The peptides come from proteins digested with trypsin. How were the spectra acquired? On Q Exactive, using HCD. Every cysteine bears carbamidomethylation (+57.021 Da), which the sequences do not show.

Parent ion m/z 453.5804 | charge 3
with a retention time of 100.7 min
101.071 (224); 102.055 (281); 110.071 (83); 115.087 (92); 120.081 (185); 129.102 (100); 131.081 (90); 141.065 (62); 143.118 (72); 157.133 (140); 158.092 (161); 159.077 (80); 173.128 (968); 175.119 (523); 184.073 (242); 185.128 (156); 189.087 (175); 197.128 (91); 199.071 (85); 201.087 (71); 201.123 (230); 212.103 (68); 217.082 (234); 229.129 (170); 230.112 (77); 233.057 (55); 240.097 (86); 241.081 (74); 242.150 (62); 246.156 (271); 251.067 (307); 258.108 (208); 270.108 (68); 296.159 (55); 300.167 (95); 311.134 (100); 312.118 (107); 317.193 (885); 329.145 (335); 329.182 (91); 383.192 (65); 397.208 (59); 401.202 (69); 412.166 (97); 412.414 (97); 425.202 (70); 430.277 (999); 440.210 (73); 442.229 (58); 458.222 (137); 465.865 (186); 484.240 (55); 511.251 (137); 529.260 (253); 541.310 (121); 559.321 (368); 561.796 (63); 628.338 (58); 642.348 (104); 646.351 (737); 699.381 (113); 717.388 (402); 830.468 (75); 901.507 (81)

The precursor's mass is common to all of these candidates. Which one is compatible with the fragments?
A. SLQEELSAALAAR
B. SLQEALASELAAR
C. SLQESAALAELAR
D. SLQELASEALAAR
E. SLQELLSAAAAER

Answer: B
For the b and y ions, the match counts are 8 for A, 14 for B, 7 for C, 10 for D and 5 for E.

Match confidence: 99%
Identified fragments:
175.12 → y1
246.16 → y2
317.19 → y3
430.28 → y4
559.32 → y5
646.35 → y6
717.39 → y7
830.47 → y8
901.51 → y9
201.12 → b2
329.18 → b3
458.22 → b4
529.26 → b5
642.35 → b6
158.09 → y1-NH3
229.13 → y2-NH3
300.17 → y3-NH3
541.31 → y5-H2O
628.34 → y6-H2O
699.38 → y7-H2O
440.21 → b4-H2O
511.25 → b5-H2O
173.13 → a2
131.08 → int AS-CO
141.07 → int AS-H2O
157.13 → int AL-CO
159.08 → int AS
185.13 → int AL
189.09 → int SE-CO
199.07 → int SE-H2O
201.09 → int EA
217.08 → int SE
230.11 → int QE-CO
240.10 → int QE-H2O
242.15 → int LQ
258.11 → int QE
311.13 → int QEA-H2O
329.15 → int QEA
401.20 → int LASE
442.23 → int LQEA
101.07 → imm(Q)
102.06 → imm(E)